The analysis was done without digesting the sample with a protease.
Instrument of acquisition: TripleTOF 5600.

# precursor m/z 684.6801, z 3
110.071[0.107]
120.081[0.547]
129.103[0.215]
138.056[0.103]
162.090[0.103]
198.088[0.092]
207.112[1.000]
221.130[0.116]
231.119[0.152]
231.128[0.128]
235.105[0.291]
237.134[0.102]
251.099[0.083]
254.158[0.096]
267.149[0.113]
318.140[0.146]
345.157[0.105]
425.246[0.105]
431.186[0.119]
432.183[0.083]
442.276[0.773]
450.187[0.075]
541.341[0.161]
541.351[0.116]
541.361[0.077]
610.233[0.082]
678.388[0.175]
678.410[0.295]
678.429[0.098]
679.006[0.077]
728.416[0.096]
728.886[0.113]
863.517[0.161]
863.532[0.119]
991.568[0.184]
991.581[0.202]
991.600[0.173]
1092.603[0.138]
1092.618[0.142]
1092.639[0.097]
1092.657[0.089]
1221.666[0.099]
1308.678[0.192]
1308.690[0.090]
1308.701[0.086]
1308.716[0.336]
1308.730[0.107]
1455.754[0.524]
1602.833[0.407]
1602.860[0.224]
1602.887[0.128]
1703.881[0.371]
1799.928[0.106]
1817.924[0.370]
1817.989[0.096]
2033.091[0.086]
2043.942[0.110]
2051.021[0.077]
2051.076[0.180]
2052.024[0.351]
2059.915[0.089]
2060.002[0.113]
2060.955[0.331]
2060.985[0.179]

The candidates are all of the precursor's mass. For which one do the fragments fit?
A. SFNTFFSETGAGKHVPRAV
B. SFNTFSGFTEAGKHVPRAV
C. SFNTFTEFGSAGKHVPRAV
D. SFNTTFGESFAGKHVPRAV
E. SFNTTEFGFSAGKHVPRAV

A: SFNTFFSETGAGKHVPRAV.

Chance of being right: 99%
Explained peaks: [(110.071, "imm. H"), (120.081, "imm. F"), (207.112, "a2"), (235.105, "b2"), (237.134, "int HV"), (254.158, "int PR"), (425.246, "y4-NH3"), (432.183, "b4-H2O"), (442.276, "y4"), (450.187, "b4"), (541.341, "y5"), (678.410, "y6"), (679.006, "prec-NH3³⁺"), (863.517, "y8"), (991.581, "y10"), (1092.618, "y11"), (1221.666, "y12"), (1308.701, "y13"), (1455.754, "y14"), (1602.833, "y15"), (1703.881, "y16"), (1799.928, "y17-H2O"), (1817.924, "y17"), (2052.024, "prec")]